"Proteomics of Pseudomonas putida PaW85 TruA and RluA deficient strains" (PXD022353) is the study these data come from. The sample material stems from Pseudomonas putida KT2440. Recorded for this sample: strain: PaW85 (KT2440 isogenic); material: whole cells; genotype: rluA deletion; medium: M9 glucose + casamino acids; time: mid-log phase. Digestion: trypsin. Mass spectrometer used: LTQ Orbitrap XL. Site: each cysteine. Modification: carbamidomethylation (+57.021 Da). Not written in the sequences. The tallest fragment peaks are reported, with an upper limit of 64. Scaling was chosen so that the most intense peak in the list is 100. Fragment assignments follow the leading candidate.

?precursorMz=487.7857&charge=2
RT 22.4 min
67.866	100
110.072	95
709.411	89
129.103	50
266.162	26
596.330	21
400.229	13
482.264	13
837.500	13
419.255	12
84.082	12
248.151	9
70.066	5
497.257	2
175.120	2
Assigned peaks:
- 84.082: immonium K-17
- 110.072: immonium H
- 175.120: y1
- 248.151: b2-18
- 266.162: b2
- 419.255: y7(2+)
- 497.257: y4
- 596.330: y5
- 709.411: y6
- 837.500: y7
Call: HKLVHQGR, very high, 99%
Error: -0.1 ppm; Explained intensity: 61%; Bond coverage: 5 of 7; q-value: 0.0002; From protein: Protein SprT (sprT, Q88MD4); Protein positions: 137-144; Residues whose order the peaks leave open: H5-G7